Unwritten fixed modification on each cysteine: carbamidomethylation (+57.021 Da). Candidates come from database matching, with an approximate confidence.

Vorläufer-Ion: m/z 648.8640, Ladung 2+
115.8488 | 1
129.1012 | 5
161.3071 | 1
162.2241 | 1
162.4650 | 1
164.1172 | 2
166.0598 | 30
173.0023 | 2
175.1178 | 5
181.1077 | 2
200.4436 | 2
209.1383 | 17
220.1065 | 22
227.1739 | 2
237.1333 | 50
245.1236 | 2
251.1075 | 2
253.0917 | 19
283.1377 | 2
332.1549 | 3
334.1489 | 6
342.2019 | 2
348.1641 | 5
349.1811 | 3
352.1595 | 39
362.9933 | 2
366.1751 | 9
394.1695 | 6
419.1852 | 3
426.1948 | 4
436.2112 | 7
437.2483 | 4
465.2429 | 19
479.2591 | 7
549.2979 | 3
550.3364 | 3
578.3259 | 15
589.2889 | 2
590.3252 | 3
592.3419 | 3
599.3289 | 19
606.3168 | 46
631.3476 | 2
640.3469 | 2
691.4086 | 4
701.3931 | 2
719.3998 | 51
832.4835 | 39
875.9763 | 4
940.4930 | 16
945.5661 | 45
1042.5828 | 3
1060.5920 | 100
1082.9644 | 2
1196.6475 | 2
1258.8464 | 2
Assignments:
175.1178 → y1
349.1811 → y3
436.2112 → y4
549.2979 → y5
606.3168 → y6
719.3998 → y7
832.4835 → y8
945.5661 → y9
1060.5920 → y10
599.3289 → y11^2
237.1333 → b2
352.1595 → b3
465.2429 → b4
578.3259 → b5
691.4086 → b6
245.1236 → y2-NH3
332.1549 → y3-NH3
419.1852 → y4-NH3
589.2889 → y6-NH3
701.3931 → y7-H2O
1042.5828 → y10-H2O
590.3252 → y11-H2O^2
334.1489 → b3-H2O
209.1383 → a2
437.2483 → a4
640.3469 → prec-NH3^2
227.1739 → int. LL
253.0917 → int. HD
342.2019 → int. DLL
366.1751 → int. HDL
479.2591 → int. HDLL
Match: VHDLLIGISSSR
Posterior probability: 99%
Other candidates: n/a
PTMs: none
Theoretical neutral mass: 1295.7197 Da
Bond coverage: 10 of 11
Protein's organism: Flavobacterium johnsoniae
Stretches of unproven order: none

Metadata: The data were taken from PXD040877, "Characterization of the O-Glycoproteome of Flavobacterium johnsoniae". The biological material was derived from Flavobacterium johnsoniae UW101. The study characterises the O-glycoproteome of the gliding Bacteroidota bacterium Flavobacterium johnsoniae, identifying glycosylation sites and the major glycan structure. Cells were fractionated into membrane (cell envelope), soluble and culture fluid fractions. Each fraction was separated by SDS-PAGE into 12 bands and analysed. Conditions of this sample: strain: UW101; material: soluble fraction; extract: SDS-PAGE gel bands, trypsin digest. Cleavage enzyme: trypsin. Mass spectrometer: Orbitrap Fusion Lumos.